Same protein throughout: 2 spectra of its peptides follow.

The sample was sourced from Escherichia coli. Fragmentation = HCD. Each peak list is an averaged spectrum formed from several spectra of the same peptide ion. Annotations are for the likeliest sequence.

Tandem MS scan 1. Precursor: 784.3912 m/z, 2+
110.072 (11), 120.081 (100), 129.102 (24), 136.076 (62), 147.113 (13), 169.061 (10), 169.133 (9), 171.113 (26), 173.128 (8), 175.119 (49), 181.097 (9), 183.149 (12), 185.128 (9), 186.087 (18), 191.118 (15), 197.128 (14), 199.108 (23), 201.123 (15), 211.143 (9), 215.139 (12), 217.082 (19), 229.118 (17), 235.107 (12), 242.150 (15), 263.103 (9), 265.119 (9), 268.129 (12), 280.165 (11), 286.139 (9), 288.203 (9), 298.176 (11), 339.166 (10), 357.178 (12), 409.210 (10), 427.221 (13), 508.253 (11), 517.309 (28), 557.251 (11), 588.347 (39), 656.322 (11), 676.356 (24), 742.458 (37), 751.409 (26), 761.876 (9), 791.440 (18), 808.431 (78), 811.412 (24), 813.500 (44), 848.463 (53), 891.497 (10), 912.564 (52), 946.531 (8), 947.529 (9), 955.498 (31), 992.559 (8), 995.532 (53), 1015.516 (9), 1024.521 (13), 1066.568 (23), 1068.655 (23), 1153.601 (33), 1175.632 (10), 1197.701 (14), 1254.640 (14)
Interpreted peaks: y1 +R at 175.119 | y4 +AFN(+0.98) at 508.253 | y7 +GII at 791.440 | y8 +G at 848.463 | y9 +F at 995.532 | y10 +A at 1066.568 | y11 +S at 1153.601 | y12 +T at 1254.640 | y13++ +P at 676.356 | b2 +TD at 217.082 | a3 at 286.139 | internal PTSA at 357.178 | imm. F at 120.081
What it could be:
* TDPTSAFGGIIAFN(+0.98)R, almost certain, 99%

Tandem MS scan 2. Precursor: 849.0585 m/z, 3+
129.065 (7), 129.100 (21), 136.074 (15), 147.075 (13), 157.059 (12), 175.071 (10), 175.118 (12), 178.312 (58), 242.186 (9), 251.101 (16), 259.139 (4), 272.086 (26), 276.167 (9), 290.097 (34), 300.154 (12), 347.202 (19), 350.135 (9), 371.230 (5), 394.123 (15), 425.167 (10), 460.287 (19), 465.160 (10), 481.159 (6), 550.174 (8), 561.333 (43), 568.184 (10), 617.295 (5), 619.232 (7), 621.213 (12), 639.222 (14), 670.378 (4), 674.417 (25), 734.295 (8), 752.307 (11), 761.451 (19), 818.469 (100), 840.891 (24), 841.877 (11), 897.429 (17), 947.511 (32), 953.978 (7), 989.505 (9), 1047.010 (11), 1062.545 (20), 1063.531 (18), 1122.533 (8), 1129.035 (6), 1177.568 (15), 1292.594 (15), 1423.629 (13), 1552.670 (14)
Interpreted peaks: y1 +R at 175.118 | y2 +T at 276.167 | y3 +A at 347.202 | y4 +L at 460.287 | y5 +T at 561.333 | y6 +L at 674.417 | y7 +S at 761.451 | y8 +G at 818.469 | y9 +E at 947.511 | y10 +N(+0.98) at 1062.545 | y11 +D at 1177.568 | y12 +D at 1292.594 | y13 +M at 1423.629 | y14 +E at 1552.670 | y15++ +K at 840.891 | y16++ +I at 897.429 | y17++ +I at 953.978 | y18++ +A at 989.505 | y19++ +D at 1047.010 | b2 +SS at 175.071 | b3 +D at 290.097 | b5 +YD at 568.184 | b6 +A at 639.222 | b7 +I at 752.307 | b10 +IKE at 1122.533 | y2-NH3 at 259.139 | b2-H2O at 157.059 | b3-H2O at 272.086 | b5-H2O at 550.174 | b6-H2O at 621.213 | b7-H2O at 734.295 | a2 at 147.075 | internal IK at 242.186 | internal DAI at 300.154 | internal YDA at 350.135 | internal IKE at 371.230 | internal DYD at 394.123 | internal DYDA at 465.160 | internal SDYD at 481.159 | imm. Y at 136.074 | y10 13C at 1063.531
What it could be:
* SSDYDAIIKEMDDN(+0.98)EGSLTLATR, almost certain, 99%

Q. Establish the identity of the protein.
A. Bifunctional purine biosynthesis protein PurH (purH, P15639).

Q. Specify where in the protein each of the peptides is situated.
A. SSDYDAIIKEMDDNEGSLTLATR (150-172), TDPTSAFGGIIAFNR (310-324).

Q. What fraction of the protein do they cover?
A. 7% of the sequence (38 out of 529 residues).